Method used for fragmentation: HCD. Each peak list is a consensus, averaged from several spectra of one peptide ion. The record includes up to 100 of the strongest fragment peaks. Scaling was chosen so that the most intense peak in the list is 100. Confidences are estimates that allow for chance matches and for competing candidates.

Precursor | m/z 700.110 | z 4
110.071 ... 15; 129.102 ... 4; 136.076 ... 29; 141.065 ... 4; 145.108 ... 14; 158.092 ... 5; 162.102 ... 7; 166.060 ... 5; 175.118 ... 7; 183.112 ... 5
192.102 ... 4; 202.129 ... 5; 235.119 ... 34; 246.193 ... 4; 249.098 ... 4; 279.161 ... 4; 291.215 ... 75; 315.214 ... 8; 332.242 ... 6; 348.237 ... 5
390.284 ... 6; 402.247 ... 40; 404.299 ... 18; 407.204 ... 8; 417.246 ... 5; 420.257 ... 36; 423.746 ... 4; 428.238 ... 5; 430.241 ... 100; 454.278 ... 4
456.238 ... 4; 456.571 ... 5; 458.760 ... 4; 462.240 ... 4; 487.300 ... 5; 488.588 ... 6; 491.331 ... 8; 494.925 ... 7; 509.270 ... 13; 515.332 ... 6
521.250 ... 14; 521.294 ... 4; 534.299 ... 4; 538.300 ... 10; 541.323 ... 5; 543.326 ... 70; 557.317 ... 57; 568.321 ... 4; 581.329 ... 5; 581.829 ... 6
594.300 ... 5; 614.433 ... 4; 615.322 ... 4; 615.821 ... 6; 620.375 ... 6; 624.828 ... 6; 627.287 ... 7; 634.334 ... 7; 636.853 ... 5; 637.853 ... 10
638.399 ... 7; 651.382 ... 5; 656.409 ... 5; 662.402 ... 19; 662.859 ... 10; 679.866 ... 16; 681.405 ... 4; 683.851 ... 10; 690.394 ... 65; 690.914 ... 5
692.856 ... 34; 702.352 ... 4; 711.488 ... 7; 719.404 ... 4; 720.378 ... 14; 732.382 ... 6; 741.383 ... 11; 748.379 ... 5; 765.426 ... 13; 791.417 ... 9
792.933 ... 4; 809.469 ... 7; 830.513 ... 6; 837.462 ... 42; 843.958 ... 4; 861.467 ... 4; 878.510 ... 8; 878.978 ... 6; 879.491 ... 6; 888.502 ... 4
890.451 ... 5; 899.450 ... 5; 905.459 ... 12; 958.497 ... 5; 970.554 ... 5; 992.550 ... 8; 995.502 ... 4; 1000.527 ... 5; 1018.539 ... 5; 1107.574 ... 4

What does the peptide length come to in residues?
Residue count: 21.

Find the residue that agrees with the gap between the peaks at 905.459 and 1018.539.
For a gap of 113.080, the match is leucine or isoleucine (L/I), with residue mass 113.084.

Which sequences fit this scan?
(+144.10)-GLDLFFYTNTPHTQINAYHEK(+144.10) [0.99]

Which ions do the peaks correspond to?
- H immonium, 110.071
- Y immonium, 136.076
- tag ion, 145.108
- b1+, 202.129
- int PH, 235.119
- y3++, 279.161
- y1+, 291.215
- b2+, 315.214
- a3+, 402.247
- y2+, 420.257
- b3+, 430.241
- y10+++, 462.240
- a4+, 515.332
- b4+, 543.326
- y3+, 557.317
- y9-H2O++, 615.322
- y9-H2O++ iso1, 615.821
- a5+, 662.402
- y10-H2O++, 683.851
- b5+, 690.394
- y10++, 692.856
- y4+, 720.378
- y11-H2O++, 732.382
- y11++, 741.383
- y5+, 791.417
- a6+, 809.469
- b6+, 837.462
- b14++, 890.451
- y14++, 899.450
- y6+, 905.459
- b16-NH3++, 995.502
- b7+, 1000.527
- y7+, 1018.539

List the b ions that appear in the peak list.
b1, b2, b3, b4, b5, b6, b7 and b14.

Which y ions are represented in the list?
y1, y2, y3, y4, y5, y6, y7, y10, y11 and y14.